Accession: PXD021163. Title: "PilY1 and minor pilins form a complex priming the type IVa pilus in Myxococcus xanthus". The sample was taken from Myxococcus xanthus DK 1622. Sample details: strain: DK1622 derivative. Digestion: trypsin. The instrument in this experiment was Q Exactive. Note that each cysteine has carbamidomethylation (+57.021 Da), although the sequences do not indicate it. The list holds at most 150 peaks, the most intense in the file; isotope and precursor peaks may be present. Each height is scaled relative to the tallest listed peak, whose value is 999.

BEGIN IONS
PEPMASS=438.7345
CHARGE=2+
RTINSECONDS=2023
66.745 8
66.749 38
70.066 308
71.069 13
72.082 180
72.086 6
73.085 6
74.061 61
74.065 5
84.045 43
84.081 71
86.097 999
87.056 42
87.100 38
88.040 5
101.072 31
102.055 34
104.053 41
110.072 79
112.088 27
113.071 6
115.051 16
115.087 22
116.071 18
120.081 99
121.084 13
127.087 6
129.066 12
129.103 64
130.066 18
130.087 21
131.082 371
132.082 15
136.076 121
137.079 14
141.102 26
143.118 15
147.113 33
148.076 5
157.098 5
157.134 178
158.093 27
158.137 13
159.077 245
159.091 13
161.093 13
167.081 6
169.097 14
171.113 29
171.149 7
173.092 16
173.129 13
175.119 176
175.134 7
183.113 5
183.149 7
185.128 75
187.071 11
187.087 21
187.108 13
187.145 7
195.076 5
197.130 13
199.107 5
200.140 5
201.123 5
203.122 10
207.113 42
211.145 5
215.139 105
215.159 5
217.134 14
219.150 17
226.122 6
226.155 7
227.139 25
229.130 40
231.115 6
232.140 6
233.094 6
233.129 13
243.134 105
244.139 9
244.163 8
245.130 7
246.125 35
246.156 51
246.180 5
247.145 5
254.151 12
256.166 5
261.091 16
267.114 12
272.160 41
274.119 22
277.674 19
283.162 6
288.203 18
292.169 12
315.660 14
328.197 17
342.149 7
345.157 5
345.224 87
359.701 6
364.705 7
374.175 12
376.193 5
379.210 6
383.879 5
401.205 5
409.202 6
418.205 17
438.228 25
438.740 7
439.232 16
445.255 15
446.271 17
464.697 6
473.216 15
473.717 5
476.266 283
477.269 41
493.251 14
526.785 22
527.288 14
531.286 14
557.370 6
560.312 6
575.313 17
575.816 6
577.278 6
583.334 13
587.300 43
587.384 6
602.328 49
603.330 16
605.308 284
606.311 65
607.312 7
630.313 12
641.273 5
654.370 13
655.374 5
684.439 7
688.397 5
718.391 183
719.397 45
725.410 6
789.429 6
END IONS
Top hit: SALEMVAR
Conf.: near certain, 99%
Also possible: n/a
Modifications: none | Calculated mass: 875.4535 Da | Mass error: +1.1 ppm | Intensity explained: 66% | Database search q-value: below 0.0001 | Order not fixed by the main ion series: none
Annotated peaks: imm. V at 72.08, imm. V M+1 at 73.09, imm. E-H2O at 84.05, imm. L/I at 86.10, imm. L/I M+1 at 87.10, imm. E at 102.06, imm. M at 104.05, imm. R-NH3 at 112.09, a2 at 131.08, int(VA-CO) at 143.12, int(AL-CO) at 157.13, y1-NH3 at 158.09, int(AL-CO) M+1 at 158.14, b2 at 159.08, int(VA) at 171.11, y1 at 175.12, int(AL) at 185.13, int(MV-CO) at 203.12, int(LE-CO) at 215.14, y2-NH3 at 229.13, int(MV) at 231.12, int(EM-CO) at 233.09, int(LE) at 243.13, int(LE) M+1 at 244.14, a3 at 244.16, y2 at 246.16, b3-H2O at 254.15, int(EM) at 261.09, b3 at 272.16, y3-NH3 at 328.20, y3 at 345.22, y6 2+ at 359.70, int(LEM) at 374.18, b4 at 401.21, y4 at 476.27, y4 M+1 at 477.27, y5-H2O at 587.30, y5 at 605.31, y5 M+1 at 606.31, y5 M+2 at 607.31, y6 at 718.39, y6 M+1 at 719.40, y7 at 789.43